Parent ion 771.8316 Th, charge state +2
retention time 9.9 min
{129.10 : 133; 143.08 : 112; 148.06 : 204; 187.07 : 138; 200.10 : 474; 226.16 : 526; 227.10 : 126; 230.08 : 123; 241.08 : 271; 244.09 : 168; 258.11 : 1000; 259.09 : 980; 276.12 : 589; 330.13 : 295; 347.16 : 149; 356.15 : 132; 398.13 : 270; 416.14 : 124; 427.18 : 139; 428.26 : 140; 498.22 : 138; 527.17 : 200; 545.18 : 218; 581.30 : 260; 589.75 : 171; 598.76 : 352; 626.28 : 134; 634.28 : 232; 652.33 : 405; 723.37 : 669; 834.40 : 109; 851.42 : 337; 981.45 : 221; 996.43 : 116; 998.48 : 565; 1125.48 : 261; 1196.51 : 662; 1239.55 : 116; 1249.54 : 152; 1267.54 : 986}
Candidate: GDGGEEPKPEEAAQE
Est. probability: 0.99
Mods: none | Chemical formula: C62H95N17O29 | Calculated mass: 1541.6482 Da | Explained intensity: 87% | Bond coverage: 8 of 14 | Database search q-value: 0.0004 | Precursor neutral mass: 1541.649 Da | Peptide ends: one end was not made by the enzyme
Peak identities:
143.08  AA internal
148.06  y1+
187.07  GE internal
200.10  AQ internal
226.16  PK internal
227.10  EP internal
230.08  b3+
244.09  GGE internal
258.11  y2-H2O+
259.09  y2-NH3+
276.12  y2+
330.13  y3-NH3+
347.16  y3+
356.15  EEP internal
398.13  b5-H2O+
416.14  b5+
427.18  PEEA internal
498.22  PEEAA internal
527.17  b6-H2O+
545.18  b6+
581.30  PKPEE internal
589.75  b12-H2O++
598.76  b12++
626.28  PEEAAQ internal
634.28  b13++
652.33  PKPEEA internal
981.45  y9-NH3+
996.43  b10+
998.48  y9+
1125.48  b11+
1196.51  b12+
1239.55  y11-NH3+
1249.54  b13-H2O+
1267.54  b13+

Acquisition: Protease used: trypsin. Tandem mass spectra were obtained by HCD.